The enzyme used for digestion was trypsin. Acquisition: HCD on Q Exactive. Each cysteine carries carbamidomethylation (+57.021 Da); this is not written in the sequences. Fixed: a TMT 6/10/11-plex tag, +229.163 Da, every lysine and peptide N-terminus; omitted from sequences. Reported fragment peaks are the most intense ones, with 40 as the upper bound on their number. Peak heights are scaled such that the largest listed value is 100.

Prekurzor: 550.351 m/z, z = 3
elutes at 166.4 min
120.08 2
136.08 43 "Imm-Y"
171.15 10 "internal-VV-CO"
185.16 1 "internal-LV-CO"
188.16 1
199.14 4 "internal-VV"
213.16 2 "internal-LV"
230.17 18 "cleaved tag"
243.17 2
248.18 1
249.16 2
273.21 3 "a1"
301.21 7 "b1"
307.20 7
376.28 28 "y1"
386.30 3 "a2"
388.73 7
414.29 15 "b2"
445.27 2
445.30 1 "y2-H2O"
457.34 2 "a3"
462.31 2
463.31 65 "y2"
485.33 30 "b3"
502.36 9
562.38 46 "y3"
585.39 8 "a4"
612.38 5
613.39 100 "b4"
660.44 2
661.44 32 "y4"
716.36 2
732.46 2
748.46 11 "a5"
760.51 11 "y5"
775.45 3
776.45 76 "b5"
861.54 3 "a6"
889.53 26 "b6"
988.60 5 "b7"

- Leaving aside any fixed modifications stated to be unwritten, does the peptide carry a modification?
  Nope.

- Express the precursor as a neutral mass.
  1648.031 Da, which is the difference m/z − 1.00728 multiplied by 3.

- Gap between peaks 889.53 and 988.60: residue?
  The gap amounts to 99.07; the matching residue is valine (V) at residue mass 99.07.

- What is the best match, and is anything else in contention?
  ALAQYLVVVSK 99%

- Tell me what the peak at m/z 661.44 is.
  For m/z 661.44, the assignment is y4: the last 4 residues (VVSK), charge 1+.

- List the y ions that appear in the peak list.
  y1, y2, y3, y4 and y5.

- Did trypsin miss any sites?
  No missed sites.